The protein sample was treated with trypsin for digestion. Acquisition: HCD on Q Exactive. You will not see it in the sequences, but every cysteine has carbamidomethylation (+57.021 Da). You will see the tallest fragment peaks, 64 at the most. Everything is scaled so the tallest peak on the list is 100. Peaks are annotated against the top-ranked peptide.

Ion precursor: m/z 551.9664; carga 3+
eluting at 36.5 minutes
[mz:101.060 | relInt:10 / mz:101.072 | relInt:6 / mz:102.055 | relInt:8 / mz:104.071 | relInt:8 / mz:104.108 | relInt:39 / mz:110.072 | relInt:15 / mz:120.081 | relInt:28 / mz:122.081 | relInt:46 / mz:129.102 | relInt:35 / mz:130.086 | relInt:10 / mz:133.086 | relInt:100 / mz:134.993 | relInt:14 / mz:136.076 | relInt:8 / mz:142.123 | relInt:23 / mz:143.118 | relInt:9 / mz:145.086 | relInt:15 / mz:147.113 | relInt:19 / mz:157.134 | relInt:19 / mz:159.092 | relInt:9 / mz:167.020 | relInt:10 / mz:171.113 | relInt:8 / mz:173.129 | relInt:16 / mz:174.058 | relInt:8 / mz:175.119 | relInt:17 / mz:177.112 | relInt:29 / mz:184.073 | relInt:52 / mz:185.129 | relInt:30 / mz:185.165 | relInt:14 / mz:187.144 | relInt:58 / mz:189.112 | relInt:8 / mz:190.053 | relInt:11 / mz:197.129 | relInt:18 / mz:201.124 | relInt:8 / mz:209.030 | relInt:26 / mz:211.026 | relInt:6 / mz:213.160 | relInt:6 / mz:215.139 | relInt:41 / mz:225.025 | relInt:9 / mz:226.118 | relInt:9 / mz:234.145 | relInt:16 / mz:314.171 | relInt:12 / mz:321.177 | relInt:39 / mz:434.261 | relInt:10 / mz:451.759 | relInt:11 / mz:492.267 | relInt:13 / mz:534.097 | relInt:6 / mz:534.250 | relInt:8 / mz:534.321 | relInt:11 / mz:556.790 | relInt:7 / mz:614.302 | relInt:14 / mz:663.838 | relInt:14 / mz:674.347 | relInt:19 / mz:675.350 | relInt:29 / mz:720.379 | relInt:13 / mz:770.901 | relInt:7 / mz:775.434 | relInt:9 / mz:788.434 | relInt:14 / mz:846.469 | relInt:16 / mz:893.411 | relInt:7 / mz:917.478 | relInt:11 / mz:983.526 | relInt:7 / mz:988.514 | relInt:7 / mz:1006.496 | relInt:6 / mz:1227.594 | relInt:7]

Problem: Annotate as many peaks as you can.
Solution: imm E = 102.055, imm H = 110.072, y1-H2O+ = 129.102, y1-NH3+ = 130.086, y1+ = 147.113, a2+ = 187.144, b2-H2O+ = 197.129, b2+ = 215.139, y2+ = 234.145, y3+ = 321.177, y4+ = 434.261, y9++ = 492.267, y10++ = 556.790, y11++ = 614.302, y12++ = 663.838, y13++ = 720.379, y14++ = 770.901, y7+ = 775.434, y8+ = 846.469, y9+ = 983.526, y11+ = 1227.594

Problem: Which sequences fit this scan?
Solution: ITLVDEHANNLISSK, high

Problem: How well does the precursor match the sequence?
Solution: The theoretical value, m/z 551.9651, yields a relative error of +2.4 ppm.

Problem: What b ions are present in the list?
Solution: b2.

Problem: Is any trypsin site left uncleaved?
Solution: Missed cleavages: none.

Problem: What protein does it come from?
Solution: SH3 domain-containing protein (BOX15_Mlig018154g1, A0A267GU25), residues 530 to 544; number of other genes with the same peptide: 2.